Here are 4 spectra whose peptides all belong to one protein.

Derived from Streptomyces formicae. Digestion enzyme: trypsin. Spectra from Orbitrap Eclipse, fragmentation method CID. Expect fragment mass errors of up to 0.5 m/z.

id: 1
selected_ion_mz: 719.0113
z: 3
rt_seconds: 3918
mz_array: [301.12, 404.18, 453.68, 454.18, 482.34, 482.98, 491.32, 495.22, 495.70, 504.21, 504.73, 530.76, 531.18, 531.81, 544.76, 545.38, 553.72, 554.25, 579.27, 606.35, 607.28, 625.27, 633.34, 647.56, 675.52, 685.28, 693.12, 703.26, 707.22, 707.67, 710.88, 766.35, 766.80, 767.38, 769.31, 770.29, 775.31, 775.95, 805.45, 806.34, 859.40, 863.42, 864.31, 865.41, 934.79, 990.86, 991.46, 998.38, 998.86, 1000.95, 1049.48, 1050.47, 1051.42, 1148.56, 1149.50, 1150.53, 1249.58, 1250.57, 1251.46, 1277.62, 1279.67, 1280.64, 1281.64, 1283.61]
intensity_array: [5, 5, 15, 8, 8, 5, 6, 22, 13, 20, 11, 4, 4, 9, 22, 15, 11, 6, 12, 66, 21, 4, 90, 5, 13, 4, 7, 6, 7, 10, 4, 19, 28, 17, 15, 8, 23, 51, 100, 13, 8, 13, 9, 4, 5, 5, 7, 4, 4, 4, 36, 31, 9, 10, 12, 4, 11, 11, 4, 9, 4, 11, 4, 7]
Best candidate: (tmtpro)-ADDYHTVWC(cam)NTEALR
Probability correct: 0.99
Peak assignments: 453.68 b5++; 491.32 b2; 504.21 b6++; 544.76 b7-H2O++; 553.72 b7++; 606.35 b3; 607.28 b3 isotope; 625.27 y10++; 703.26 y6; 766.35 y12-H2O++; 769.31 b4; 770.29 b4 isotope; 863.42 y7; 864.31 y7 isotope; 1049.48 y8; 1050.47 y8 isotope; 1148.56 y9; 1249.58 y10

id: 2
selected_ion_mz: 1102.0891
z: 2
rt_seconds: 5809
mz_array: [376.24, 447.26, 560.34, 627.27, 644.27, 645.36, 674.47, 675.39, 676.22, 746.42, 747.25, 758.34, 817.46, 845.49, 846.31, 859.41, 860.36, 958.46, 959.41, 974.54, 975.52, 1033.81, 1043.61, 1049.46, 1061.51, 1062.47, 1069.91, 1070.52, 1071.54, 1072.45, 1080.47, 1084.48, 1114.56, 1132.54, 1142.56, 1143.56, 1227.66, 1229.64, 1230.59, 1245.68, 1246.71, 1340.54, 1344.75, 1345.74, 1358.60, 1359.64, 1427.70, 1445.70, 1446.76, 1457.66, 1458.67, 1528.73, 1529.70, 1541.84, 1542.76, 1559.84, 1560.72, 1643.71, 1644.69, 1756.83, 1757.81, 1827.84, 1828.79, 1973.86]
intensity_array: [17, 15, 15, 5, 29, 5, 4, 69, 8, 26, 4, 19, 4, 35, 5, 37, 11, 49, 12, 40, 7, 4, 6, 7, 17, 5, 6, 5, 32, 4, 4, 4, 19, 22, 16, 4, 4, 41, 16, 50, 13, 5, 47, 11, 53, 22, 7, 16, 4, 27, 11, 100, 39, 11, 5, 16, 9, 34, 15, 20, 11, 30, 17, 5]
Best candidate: (tmtpro)-AALDAVESAIVTNPAWDR
Probability correct: 0.99
Peak assignments: 376.24 b1; 447.26 b2; 560.34 b3; 627.27 y5-NH3; 644.27 y5; 645.36 y5 isotope; 675.39 b4; 676.22 b4 isotope; 746.42 b5; 747.25 b5 isotope; 758.34 y6; 817.46 a6; 845.49 b6; 846.31 b6 isotope; 859.41 y7; 860.36 y7 isotope; 958.46 y8; 959.41 y8 isotope; 974.54 b7; 975.52 b7 isotope; 1043.61 b8-H2O; 1061.51 b8; 1062.47 b8 isotope; 1071.54 y9; 1072.45 y9 isotope; 1114.56 b9-H2O; 1132.54 b9; 1142.56 y10; 1143.56 y10 isotope; 1227.66 b10-H2O; 1229.64 y11; 1230.59 y11 isotope; 1245.68 b10; 1246.71 b10 isotope; 1340.54 y12-H2O; 1344.75 b11; 1345.74 b11 isotope; 1358.60 y12; 1359.64 y12 isotope; 1427.70 b12-H2O; 1445.70 b12; 1446.76 b12 isotope; 1457.66 y13; 1458.67 y13 isotope; 1528.73 y14; 1529.70 y14 isotope; 1541.84 b13-H2O; 1559.84 b13; 1560.72 b13 isotope; 1643.71 y15; 1644.69 y15 isotope; 1756.83 y16; 1757.81 y16 isotope; 1827.84 y17; 1828.79 y17 isotope

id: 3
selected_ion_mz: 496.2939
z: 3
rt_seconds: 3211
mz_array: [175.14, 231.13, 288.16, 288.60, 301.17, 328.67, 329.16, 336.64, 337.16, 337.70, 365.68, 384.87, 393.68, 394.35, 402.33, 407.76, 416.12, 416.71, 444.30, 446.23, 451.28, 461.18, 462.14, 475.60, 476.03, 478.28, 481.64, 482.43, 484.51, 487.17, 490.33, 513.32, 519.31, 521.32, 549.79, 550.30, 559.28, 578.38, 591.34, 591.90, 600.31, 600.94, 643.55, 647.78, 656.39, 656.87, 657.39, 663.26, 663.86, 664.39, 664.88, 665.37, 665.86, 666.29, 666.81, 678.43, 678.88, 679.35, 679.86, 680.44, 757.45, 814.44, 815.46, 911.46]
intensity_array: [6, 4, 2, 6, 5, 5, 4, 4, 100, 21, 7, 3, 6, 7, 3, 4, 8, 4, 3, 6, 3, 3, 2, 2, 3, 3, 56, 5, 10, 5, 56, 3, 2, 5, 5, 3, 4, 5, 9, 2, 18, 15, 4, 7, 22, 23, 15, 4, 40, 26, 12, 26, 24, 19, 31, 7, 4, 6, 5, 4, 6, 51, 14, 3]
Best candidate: (tmtpro)-RPDGTPLGTLR
Probability correct: 0.99
Peak assignments: 175.14 y1; 288.16 y2; 337.16 b3++; 446.23 y4; 461.18 b1; 490.33 precursor-H2O+++; 521.32 b7++; 549.79 b8++; 559.28 y5; 591.34 b9-H2O++; 600.31 b9++; 656.39 y6; 656.87 b10++; 757.45 y7; 814.44 y8; 815.46 y8 isotope

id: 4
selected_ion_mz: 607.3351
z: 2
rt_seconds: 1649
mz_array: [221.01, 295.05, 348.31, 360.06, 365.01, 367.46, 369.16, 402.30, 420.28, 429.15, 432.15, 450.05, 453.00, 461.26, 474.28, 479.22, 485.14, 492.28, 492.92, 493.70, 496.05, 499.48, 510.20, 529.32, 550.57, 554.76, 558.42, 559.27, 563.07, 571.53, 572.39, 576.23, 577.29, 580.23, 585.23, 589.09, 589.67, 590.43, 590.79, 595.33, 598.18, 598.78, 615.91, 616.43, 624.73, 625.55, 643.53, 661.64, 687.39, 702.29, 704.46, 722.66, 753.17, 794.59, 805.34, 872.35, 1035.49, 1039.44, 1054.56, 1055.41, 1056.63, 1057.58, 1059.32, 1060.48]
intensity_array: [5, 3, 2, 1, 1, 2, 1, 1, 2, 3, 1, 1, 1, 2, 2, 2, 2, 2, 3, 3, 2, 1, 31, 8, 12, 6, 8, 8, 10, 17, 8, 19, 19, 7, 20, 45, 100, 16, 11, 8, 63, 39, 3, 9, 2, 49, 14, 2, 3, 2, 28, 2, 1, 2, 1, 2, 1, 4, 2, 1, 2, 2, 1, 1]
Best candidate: (tmtpro)-RAGDTYAR
Probability correct: 0.99
Peak assignments: 510.20 y4; 571.53 b3-H2O; 589.67 b3; 598.18 precursor-H2O++; 625.55 y5; 687.39 b4-NH3; 704.46 b4; 1039.44 b7

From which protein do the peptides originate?
Exoenzymes regulatory protein AepA in lipid-linked oligosaccharide synthesis cluster (KY5_0439c, A0A291Q1R6).

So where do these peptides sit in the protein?
ADDYHTVWCNTEALR (139-153), RPDGTPLGTLR (172-182), RAGDTYAR (208-215), AALDAVESAIVTNPAWDR (347-364).

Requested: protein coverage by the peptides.
They cover 10% of the protein, 52 of its 546 residues.